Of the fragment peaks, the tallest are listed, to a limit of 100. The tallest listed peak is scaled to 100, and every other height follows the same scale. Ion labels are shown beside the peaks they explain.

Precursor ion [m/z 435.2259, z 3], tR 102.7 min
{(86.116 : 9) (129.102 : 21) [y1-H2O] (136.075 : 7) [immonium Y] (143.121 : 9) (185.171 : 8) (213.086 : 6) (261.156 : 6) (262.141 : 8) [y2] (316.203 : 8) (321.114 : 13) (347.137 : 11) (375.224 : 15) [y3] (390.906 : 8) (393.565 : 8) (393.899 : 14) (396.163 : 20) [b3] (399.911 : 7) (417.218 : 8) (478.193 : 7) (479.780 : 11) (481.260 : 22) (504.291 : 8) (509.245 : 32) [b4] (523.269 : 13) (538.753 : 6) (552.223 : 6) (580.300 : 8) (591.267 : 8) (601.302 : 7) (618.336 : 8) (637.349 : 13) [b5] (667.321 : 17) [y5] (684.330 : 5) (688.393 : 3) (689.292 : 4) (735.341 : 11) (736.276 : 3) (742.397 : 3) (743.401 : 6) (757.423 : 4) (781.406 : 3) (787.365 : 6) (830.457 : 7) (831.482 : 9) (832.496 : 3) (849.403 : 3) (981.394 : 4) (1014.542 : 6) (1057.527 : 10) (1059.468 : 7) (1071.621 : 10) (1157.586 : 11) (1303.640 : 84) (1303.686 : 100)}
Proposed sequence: (cam)-HSNIKYELDK [low]; H(cam)SNIKYELDK [very low]
The doubt is over which residue is modified.

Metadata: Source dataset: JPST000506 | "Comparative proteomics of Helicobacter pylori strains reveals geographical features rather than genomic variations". The sample: organism: Helicobacter pylori. The protease used was trypsin.